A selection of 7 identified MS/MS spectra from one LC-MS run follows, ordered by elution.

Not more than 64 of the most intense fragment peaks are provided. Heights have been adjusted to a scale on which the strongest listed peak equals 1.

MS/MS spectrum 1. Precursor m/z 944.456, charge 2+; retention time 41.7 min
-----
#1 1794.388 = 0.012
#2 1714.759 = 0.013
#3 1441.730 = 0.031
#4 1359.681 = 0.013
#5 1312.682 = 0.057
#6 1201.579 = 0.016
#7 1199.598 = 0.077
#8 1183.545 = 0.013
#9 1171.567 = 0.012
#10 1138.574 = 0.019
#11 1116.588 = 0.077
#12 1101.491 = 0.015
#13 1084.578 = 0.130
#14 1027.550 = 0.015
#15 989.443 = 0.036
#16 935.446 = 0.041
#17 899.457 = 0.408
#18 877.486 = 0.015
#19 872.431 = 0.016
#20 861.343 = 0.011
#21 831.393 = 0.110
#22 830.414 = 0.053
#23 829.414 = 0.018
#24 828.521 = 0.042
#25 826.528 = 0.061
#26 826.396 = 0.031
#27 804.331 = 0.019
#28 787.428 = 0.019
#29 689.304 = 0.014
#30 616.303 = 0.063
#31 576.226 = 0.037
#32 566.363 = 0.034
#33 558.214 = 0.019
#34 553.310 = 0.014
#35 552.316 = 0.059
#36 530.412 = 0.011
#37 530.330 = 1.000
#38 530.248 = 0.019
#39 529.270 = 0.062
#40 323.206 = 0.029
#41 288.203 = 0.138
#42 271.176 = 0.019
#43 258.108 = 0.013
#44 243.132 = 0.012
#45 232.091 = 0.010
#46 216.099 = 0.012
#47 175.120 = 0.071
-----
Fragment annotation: 175.120 y1 +R, 529.270 y4 +PQE, 616.303 y5 +S, 899.457 y8 +PSV, 1027.550 y9 +K, 1084.578 y10 +G, 1199.598 y11 +D, 1312.682 y12 +L, 1441.730 y13 +E, 872.431 y16^2 +SSQ, 232.091 b3 +SGS, 576.226 b6 +SQE, 689.304 b7 +L, 804.331 b8 +D, 861.343 b9 +G, 989.443 b10 +K, 558.214 b6-H2O, 935.446 parent-H2O^2
Rank 1: SGSSQELDGKPSVSPQER
Estimated probability: 0.99
Molecular formula: C76H126N24O32 | Monoisotopic mass: 1886.8970 Da | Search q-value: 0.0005

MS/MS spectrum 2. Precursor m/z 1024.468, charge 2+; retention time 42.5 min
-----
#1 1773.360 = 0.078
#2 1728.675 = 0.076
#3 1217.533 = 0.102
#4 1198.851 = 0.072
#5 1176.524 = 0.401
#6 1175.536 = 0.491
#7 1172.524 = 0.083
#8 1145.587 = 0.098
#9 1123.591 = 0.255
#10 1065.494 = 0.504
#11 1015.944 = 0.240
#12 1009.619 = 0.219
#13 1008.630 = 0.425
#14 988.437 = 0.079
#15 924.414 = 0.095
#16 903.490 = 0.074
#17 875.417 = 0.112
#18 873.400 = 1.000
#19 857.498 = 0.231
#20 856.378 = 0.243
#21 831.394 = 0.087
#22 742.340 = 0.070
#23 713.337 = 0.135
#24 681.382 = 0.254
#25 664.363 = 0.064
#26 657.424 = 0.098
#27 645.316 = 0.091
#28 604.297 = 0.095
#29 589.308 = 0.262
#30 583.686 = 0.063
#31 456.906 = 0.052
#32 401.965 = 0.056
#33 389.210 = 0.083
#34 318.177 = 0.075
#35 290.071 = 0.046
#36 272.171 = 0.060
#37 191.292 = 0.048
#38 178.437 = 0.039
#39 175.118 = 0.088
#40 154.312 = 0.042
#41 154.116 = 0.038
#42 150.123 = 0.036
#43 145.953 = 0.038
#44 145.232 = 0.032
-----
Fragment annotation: 318.177 y3 +NGK, 389.210 y4 +A, 604.297 y6 +TN, 873.400 y9 +PGD, 988.437 y10 +D, 1217.533 y12 +TQ, 645.316 b6, 831.394 b7 +W, 1175.536 b10 +TQD, 856.378 y9-NH3, 1015.944 parent-NH3^2
Rank 1: KTEQSAWTQDPGDTNANGK
Estimated probability: 0.90
Molecular formula: C84H130N26O34 | Monoisotopic mass: 2046.9243 Da | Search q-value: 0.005

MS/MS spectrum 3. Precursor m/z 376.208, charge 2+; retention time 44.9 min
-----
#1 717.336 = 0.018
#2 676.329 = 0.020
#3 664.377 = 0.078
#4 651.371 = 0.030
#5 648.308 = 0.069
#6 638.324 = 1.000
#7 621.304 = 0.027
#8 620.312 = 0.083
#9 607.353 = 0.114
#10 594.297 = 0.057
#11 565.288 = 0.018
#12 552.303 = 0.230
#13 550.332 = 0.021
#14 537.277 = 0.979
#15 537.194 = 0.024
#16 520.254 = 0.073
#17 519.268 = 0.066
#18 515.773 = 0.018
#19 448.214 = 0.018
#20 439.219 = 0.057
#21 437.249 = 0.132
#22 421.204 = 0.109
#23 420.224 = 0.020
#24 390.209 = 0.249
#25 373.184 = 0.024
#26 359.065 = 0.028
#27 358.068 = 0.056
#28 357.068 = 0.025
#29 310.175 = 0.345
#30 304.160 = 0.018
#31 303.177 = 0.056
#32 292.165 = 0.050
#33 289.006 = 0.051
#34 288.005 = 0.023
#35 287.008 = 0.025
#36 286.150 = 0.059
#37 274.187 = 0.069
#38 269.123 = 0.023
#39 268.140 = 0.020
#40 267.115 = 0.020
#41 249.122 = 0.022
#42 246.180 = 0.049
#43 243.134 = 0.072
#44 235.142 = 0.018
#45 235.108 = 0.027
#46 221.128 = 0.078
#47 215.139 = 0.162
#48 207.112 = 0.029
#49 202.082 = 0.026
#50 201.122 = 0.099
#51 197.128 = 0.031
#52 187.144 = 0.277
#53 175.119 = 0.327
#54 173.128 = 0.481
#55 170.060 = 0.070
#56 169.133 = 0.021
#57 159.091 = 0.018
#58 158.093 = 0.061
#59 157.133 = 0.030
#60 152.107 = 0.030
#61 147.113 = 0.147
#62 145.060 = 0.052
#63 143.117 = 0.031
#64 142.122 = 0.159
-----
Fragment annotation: 175.119 y1 +R, 274.187 y2 +V, 437.249 y3 +Y, 550.332 y4 +L, 607.353 y5 +G, 664.377 y6 +G, 145.060 b2 +SG, 202.082 b3 +G, 158.093 y1-NH3, 420.224 y3-NH3
Rank 1: SGGLYVR
Estimated probability: 0.90
Molecular formula: C33H54N10O10 | Monoisotopic mass: 750.4024 Da | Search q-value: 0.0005

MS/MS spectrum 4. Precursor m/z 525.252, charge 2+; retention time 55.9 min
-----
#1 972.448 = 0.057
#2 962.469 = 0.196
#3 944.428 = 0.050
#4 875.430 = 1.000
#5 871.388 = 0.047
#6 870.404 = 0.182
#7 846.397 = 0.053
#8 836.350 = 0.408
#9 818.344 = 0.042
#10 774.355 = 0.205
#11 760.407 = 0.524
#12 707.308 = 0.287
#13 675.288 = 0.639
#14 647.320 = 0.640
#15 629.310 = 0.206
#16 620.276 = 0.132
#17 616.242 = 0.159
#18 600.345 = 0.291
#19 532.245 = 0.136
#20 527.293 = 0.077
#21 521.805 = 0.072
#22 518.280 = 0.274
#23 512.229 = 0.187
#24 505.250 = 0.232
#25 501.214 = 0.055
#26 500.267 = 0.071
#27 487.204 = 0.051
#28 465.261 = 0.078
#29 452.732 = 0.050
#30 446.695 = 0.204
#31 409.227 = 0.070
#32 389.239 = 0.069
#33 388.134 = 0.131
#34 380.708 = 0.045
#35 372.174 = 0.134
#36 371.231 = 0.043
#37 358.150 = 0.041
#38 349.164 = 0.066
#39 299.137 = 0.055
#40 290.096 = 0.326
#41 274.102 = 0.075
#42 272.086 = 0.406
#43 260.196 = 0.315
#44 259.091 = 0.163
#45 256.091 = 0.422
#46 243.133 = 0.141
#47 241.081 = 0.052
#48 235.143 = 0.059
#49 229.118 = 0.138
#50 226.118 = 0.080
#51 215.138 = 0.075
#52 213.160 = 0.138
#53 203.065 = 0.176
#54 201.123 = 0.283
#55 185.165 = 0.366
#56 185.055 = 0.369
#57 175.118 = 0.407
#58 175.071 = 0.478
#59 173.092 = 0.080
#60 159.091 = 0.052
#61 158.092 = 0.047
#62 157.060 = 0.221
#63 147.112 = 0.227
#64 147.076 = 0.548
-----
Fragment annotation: 147.112 y1 +K, 260.196 y2 +L, 389.239 y3 +E, 518.280 y4 +E, 647.320 y5 +E, 760.407 y6 +L, 380.708 y6^2, 875.430 y7 +D, 962.469 y8 +S, 175.071 b2 +SS, 290.096 b3 +D, 371.231 y3-H2O, 500.267 y4-H2O, 629.310 y5-H2O, 157.060 b2-H2O, 272.086 b3-H2O, 147.076 a2, 185.055 internal SD-H2O, 201.123 internal DL-CO, 203.065 internal SD, 215.138 internal LE-CO, 229.118 internal DL, 241.081 internal EE-H2O, 243.133 internal LE, 259.091 internal EE, 372.174 internal LEE, 388.134 internal EEE, 487.204 internal DLEE, 501.214 internal LEEE
Rank 1: SSDLEEELK
Estimated probability: 0.99
Molecular formula: C43H72N10O20 | Monoisotopic mass: 1048.4924 Da | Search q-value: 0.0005

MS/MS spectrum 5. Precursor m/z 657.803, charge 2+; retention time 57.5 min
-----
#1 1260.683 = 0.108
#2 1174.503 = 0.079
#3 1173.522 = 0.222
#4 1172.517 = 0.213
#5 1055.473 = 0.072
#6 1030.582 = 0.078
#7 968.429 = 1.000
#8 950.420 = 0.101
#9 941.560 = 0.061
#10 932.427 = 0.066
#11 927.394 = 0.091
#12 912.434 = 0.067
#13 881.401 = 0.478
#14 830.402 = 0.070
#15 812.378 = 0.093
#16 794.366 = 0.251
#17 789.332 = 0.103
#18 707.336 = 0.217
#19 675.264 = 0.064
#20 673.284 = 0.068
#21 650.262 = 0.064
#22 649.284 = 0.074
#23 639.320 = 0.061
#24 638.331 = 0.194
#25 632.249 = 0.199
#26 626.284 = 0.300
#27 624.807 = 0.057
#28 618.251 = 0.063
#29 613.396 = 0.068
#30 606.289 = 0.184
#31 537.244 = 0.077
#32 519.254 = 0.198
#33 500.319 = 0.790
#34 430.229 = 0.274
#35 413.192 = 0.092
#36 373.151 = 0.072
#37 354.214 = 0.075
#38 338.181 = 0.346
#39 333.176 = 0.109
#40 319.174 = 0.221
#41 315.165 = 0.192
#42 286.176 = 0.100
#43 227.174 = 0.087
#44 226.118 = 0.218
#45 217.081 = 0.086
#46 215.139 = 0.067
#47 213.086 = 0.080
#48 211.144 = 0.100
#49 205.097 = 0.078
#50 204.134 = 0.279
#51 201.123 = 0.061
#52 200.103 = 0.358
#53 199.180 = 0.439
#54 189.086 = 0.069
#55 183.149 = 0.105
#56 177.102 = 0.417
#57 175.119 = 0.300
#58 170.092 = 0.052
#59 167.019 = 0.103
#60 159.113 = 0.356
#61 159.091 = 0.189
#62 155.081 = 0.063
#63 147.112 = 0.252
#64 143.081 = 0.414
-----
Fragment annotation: 147.112 y1 +K, 204.134 y2 +G, 333.176 y3 +E, 519.254 y4 +W, 606.289 y5 +S, 707.336 y6 +T, 794.366 y7 +S, 881.401 y8 +S, 968.429 y9 +S, 1172.517 y11 +GF, 143.081 b2 +AA, 200.103 b3 +G, 315.165 y3-H2O, 950.420 y9-H2O, 649.284 parent-NH3^2, 373.151 internal WEG, 159.091 immonium W, 1173.522 y11 M+1
Rank 1: AAGFSSSTSWEGK
Estimated probability: 0.99
Molecular formula: C57H83N15O21 | Monoisotopic mass: 1313.5888 Da | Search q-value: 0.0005

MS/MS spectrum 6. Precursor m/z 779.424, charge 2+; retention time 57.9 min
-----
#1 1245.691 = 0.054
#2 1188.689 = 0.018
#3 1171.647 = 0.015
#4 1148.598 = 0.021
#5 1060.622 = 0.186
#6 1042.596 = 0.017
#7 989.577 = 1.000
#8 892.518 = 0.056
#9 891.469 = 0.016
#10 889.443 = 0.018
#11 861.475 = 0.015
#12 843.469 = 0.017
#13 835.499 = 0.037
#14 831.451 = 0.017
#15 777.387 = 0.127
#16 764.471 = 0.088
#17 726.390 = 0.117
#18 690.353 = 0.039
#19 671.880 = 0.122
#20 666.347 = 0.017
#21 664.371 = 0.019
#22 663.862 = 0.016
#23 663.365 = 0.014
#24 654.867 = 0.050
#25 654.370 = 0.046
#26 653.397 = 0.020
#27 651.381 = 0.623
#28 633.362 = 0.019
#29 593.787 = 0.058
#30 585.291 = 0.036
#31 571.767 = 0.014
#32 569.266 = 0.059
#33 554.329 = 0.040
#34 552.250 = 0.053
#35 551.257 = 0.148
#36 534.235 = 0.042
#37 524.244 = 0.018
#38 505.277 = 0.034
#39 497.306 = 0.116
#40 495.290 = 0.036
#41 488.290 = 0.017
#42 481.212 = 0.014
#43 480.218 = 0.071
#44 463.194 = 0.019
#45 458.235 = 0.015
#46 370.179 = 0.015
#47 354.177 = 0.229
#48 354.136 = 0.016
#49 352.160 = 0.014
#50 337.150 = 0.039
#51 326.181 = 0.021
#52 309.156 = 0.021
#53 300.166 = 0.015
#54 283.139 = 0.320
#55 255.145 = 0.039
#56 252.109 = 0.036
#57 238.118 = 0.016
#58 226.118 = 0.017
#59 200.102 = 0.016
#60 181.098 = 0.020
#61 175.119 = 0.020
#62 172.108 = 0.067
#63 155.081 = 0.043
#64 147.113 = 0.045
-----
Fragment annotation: 147.113 y1 +K, 497.306 y5, 554.329 y6 +G, 651.381 y7 +P, 764.471 y8 +L, 835.499 y9 +A, 892.518 y10 +G, 989.577 y11 +P, 495.290 y11^2, 1060.622 y12 +A, 1188.689 y13 +Q, 1245.691 y14 +G, 671.880 y15^2 +P, 370.179 b5, 569.266 b7 +QA, 1171.647 y13-NH3, 663.365 y15-NH3^2, 352.160 b5-H2O, 480.218 b6-H2O, 481.212 b6-NH3, 551.257 b7-H2O, 552.250 b7-NH3, 889.443 b11-H2O, 155.081 internal PG, 172.108 internal QA-CO, 200.102 internal QA, 226.118 internal APG, 283.139 internal PGQ, 309.156 internal PGPG, 354.177 internal PGQA, 505.277 internal PGPGPV, 663.862 y15-NH3^2 M+1
Rank 1: GGTPGQAPGALPGPGPVK
Estimated probability: 0.99
Molecular formula: C69H112N20O21 | Monoisotopic mass: 1556.8311 Da | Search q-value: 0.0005

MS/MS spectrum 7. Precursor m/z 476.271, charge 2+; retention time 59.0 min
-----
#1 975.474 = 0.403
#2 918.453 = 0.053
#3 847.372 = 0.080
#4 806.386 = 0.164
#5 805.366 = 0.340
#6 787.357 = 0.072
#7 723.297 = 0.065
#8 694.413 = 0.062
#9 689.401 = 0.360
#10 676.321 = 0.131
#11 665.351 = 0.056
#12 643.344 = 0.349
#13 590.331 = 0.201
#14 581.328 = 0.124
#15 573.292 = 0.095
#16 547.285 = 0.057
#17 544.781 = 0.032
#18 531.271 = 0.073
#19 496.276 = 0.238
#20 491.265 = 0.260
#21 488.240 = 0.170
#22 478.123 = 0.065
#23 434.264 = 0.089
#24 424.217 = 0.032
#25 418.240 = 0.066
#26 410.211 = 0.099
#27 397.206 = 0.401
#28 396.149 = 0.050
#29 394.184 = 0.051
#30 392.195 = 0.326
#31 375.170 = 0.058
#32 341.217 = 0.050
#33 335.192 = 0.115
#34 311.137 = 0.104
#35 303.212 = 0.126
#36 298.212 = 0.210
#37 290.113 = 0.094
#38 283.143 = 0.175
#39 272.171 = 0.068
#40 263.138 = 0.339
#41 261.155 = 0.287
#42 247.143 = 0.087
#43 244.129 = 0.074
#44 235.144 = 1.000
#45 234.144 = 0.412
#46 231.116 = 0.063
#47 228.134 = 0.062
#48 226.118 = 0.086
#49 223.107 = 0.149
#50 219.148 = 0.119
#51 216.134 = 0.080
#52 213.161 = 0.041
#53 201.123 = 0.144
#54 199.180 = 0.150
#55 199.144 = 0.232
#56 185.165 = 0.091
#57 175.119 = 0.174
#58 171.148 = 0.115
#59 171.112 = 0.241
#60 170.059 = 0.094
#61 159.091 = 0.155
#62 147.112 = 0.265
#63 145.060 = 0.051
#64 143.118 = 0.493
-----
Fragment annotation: 147.112 y1 +K, 261.155 y2 +N, 392.195 y3 +M, 491.265 y4 +V, 590.331 y5 +V, 689.401 y6 +V, 263.138 b2 +YV, 244.129 y2-NH3, 375.170 y3-NH3, 235.144 a2, 298.212 internal VVV
Rank 1: YVVVVMNK
Estimated probability: 0.99
Molecular formula: C44H74N10O11S | Monoisotopic mass: 950.5259 Da | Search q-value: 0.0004

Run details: Organism of origin: Rattus norvegicus. The study asks how the activated GLP-1 receptor in pancreatic beta cells links to mitochondrial remodelling. Anti-FLAG co-immunoprecipitates from rat INS-1 832/3 cells stably expressing SNAP/FLAG-tagged human GLP-1R were analysed by label-free LC-MS/MS to define receptor interactors under vehicle versus brief agonist stimulation. Sample details: material: beta cell line (insulinoma cells); extract: anti-FLAG co-immunoprecipitate, on-bead tryptic digest. The digesting enzyme was trypsin. Spectra were recorded on Q Exactive using HCD fragmentation.